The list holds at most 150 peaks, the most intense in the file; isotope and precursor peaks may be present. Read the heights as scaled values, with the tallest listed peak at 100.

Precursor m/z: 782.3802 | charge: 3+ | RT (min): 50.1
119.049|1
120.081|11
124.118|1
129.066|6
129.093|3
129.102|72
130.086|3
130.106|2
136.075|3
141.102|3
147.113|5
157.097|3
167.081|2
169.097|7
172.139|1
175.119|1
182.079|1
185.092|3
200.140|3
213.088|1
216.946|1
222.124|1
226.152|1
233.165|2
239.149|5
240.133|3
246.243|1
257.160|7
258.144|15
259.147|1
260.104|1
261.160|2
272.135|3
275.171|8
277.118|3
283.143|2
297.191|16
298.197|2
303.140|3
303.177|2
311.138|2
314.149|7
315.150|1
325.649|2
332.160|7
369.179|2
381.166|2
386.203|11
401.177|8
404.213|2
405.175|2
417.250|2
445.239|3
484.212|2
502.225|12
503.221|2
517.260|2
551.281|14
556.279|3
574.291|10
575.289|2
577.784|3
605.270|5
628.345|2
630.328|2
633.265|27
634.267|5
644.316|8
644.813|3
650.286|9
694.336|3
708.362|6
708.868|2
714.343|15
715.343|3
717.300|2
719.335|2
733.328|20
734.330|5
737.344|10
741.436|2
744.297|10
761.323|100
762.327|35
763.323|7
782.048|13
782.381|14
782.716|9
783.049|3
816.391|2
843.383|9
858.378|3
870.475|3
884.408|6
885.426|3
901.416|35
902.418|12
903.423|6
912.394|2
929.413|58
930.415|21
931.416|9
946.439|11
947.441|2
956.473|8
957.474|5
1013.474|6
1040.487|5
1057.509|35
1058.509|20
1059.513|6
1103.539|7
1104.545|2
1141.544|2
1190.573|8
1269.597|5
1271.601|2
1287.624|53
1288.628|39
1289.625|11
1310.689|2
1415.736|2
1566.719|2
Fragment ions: 120.081 F immonium | 129.102 y1-18 | 130.086 y1-17 | 130.106 y1-18 13C | 136.075 Y immonium | 141.102 PA-28 internal | 147.113 y1 | 157.097 PS-28 internal | 167.081 PS-18 internal | 169.097 PA internal | 185.092 PS internal | 200.140 AK internal | 233.165 FL-28 internal | 257.160 y2-18 | 258.144 y2-17 | 259.147 y2-17 13C | 260.104 MQ internal | 261.160 FL internal | 272.135 b2 | 275.171 y2 | 277.118 FE internal | 283.143 YF-28 internal | 297.191 PAK internal | 298.197 PAK internal 13C | 311.138 YF internal | 314.149 PSF-18 internal | 315.150 PSF-18 internal 13C | 332.160 PSF internal | 381.166 b6^2 | 386.203 y3-18 | 401.177 b3 | 404.213 y3 | 405.175 FEQ internal | 484.212 b4-18 | 502.225 b4 | 551.281 y4 | 577.784 b10^2 | 605.270 a5 | 628.345 PAKPSF internal | 633.265 b5 | 634.267 b5 13C | 644.316 y10^2 | 644.813 y10^2 13C | 708.362 y11^2 | 708.868 y11^2 13C | 714.343 y5 | 715.343 y5 13C | 733.328 a6 | 734.330 a6 13C | 737.344 PSFLEY internal | 744.297 b6-17 | 761.323 b6 | 762.327 b6 13C | 782.048 p^3 | 782.381 p^3 13C | 782.716 p^3 13C2 | 783.049 p^3 13C3 | 843.383 y6 | 858.378 b7 | 901.416 a8 | 902.418 a8 13C | 903.423 a8 13C2 | 912.394 b8-17 | 929.413 b8 | 930.415 b8 13C | 931.416 b8 13C2 | 956.473 y7 | 957.474 y7 13C | 1040.487 b9-17 | 1057.509 b9 | 1058.509 b9 13C | 1059.513 b9 13C2 | 1103.539 y8 | 1104.545 y8 13C | 1190.573 y9 | 1287.624 y10 | 1288.628 y10 13C | 1289.625 y10 13C2
Peptide call: RDETMQPAKPSFLEYFEQK at M+1
Conf.: 0.90
PTMs: none
Formula: C105H158N26O33S
Intensity explained: 87%
Backbone bonds with an ion: 17 of 18
Protein match: Serine/threonine-protein kinase 4 (STK4, Q13043)
Protein positions: 384-402
Residues the ladder does not order: R1-D2

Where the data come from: Sample organism: Homo sapiens. Cleaved with trypsin. Ions fragmented via HCD.